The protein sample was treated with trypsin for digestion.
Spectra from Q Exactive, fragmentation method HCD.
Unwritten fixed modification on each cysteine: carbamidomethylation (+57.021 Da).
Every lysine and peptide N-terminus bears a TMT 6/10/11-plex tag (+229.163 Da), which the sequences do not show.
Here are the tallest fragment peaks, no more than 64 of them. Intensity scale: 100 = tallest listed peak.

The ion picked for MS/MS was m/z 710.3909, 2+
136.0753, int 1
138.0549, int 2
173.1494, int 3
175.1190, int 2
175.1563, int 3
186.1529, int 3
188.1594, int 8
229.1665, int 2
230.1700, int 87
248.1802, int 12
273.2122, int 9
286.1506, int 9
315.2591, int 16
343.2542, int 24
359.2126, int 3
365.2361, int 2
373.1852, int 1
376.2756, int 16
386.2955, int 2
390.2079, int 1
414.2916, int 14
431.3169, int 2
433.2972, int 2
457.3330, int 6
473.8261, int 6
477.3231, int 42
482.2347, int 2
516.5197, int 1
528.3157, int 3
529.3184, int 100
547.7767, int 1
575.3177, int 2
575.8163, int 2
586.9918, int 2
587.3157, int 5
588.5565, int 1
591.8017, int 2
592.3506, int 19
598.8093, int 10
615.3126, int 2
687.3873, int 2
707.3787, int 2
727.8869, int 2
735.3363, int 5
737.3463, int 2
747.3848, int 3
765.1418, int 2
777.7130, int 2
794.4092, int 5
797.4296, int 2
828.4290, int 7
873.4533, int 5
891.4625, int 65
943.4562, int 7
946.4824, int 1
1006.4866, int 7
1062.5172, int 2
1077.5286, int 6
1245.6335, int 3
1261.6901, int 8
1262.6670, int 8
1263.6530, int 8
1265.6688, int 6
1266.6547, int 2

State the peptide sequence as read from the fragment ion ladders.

Precursor (2+) at m/z 710.3909: neutral mass 1418.767 Da.

Reading from the C-terminal end, the y series starts at water plus a proton (19.018):
y1 376.2756: +357.2578 = K(+229.16)
y2 477.3231: +101.0475 = T
y3 592.3506: +115.0275 = D
y4 707.3787: +115.0281 = D
y5 794.4092: +87.0305 = S
y6 891.4625: +97.0533 = P
y7 1006.4866: +115.0241 = D
y8 1077.5286: +71.0420 = A
Between the last y ion and the whole peptide (MH+): 342.25 = L/I with the terminal +229.16

b series, reading in from the N-terminus, initial value a proton (1.007):
b1 343.2542: +342.2469 = L/I with the terminal +229.16
b2 414.2916: +71.0374 = A
b3 529.3184: +115.0268 = D
b? 828.4290: +299.1106 = a gap (residues unknown)
b? 943.4562: +115.0272 = D
What is left from the last b ion to MH+ less water: 458.31 = a mass that would fit K(+229.16) + T

Peptide: LADPSDDTK | calculated mass: 1418.766 Da. These steps cannot tell L from I.

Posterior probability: 99%
Peak labels: [(230.1700, "whole tag"), (315.2591, "a1"), (343.2542, "b1"), (376.2756, "y1"), (386.2955, "a2"), (414.2916, "b2"), (477.3231, "y2"), (529.3184, "b3"), (575.3177, "y3-17"), (592.3506, "y3"), (707.3787, "y4"), (794.4092, "y5"), (828.4290, "b6"), (873.4533, "y6-18"), (891.4625, "y6"), (943.4562, "b7"), (1006.4866, "y7"), (1077.5286, "y8")]